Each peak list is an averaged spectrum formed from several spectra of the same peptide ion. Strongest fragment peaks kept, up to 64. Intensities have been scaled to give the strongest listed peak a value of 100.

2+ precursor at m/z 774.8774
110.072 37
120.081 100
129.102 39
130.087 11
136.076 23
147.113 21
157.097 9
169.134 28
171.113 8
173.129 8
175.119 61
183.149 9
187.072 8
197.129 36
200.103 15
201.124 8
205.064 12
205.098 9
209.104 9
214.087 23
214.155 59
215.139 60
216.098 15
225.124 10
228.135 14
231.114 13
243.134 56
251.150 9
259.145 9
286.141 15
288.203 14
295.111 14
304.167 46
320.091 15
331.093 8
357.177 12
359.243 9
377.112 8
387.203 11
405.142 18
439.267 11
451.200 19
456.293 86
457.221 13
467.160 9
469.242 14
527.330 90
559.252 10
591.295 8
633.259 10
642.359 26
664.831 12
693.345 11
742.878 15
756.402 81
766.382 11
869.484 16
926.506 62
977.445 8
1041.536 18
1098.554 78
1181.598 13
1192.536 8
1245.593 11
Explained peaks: 175.119 y1 | 288.203 y2 | 359.243 y3 | 456.293 y4 | 527.330 y5 | 642.359 y6 | 756.402 y7 | 869.484 y8 | 926.506 y9 | 1041.536 y10 | 1098.554 y11 | 1245.593 y12 | 157.097 b2 | 304.167 b3 | 451.200 b4 | 439.267 y4-17 | 1181.598 y12-64 | 387.203 b4-64 | 559.252 b6-64 | 129.102 a2 | 742.878 precursor-64^2 | 171.113 int GI | 187.072 int DA | 205.064 int M(+15.99)G | 205.098 int GF | 228.135 int IN | 286.141 int DGI | 295.111 int FM(+15.99) | 320.091 int M(+15.99)GD | 377.112 int M(+15.99)GDG | 467.160 int FM(+15.99)GD | 120.081 immonium F
Sequence: VGFM(+15.99)GDGINDAPALR
Estimated probability: 0.99
Other contenders: none
Mods: oxidation on M4
Monoisotopic mass: 1547.7402 Da
Matched intensity: 61%
Backbone bonds with an ion: 13 of 14
Order not shown by the fragments: V1-G2

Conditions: The specimen is from Escherichia coli. Frag. method: HCD.